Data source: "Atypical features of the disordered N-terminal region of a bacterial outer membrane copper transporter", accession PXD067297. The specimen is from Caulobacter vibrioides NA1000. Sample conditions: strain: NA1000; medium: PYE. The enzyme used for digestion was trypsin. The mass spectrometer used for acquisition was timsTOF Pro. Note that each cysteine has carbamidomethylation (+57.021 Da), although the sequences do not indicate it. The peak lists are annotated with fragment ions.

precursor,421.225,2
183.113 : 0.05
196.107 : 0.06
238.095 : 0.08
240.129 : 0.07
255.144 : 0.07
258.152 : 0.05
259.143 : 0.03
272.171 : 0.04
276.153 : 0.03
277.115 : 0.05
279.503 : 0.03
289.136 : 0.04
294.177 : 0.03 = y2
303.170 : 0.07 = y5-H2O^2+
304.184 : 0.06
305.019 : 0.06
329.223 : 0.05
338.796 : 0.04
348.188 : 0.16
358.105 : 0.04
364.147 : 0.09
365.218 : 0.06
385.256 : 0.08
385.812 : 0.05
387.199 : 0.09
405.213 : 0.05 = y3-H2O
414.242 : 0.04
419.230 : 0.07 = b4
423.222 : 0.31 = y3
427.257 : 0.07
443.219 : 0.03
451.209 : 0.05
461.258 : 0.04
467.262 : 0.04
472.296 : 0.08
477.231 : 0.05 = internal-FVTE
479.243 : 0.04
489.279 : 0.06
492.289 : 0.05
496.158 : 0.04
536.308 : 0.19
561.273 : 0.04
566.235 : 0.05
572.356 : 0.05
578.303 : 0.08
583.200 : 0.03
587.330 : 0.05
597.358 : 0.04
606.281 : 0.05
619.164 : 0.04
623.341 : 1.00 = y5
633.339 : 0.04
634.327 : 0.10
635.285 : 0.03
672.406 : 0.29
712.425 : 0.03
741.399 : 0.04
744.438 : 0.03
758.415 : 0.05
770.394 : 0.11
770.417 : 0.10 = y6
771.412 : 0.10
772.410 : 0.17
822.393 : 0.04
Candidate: AFVTEFK 70%
Precursor neutral mass: 840.435 Da